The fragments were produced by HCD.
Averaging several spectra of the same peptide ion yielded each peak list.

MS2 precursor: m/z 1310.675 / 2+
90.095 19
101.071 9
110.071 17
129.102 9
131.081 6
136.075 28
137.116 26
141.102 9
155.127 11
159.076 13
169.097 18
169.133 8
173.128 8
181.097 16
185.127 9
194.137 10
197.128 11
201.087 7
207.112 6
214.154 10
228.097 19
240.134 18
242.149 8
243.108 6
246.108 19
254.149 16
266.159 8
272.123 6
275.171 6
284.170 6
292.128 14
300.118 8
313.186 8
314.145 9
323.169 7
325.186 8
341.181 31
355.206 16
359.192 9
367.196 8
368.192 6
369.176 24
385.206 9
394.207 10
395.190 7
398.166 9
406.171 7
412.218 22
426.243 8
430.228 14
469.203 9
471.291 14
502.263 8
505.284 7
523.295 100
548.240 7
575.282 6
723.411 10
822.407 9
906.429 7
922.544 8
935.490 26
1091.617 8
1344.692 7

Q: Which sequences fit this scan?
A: SASLAYQNAVTAVSEGK(+8.01)PDSIPAAEK(+8.01)
Confidence in the match: very strong, 99%

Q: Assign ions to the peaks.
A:
155.127  y1
284.170  y2
355.206  y3
426.243  y4
523.295  y5
723.411  y7
935.490  y9
1344.692  y13
159.076  b2
246.108  b3
359.192  b4
430.228  b5
906.429  b9
137.116  y1-18
266.159  y2-18
505.284  y5-18
228.097  b3-18
341.181  b4-18
412.218  b5-18
575.282  b6-18
131.081  a2
141.102  int PA-28
169.097  int PA
185.127  int LA
194.137  int GK(+8.01)
201.087  int AE
240.134  int PAA
243.108  int QN
272.123  int AAE
292.128  int YQ
300.118  int PDS
314.145  int QNA
369.176  int PAAE
406.171  int YQN
101.071  Q immonium
136.075  Y immonium

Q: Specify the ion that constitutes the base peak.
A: The peak at m/z 523.295 belongs to y5, i.e. the last 5 residues (PAAEK), charge 1+.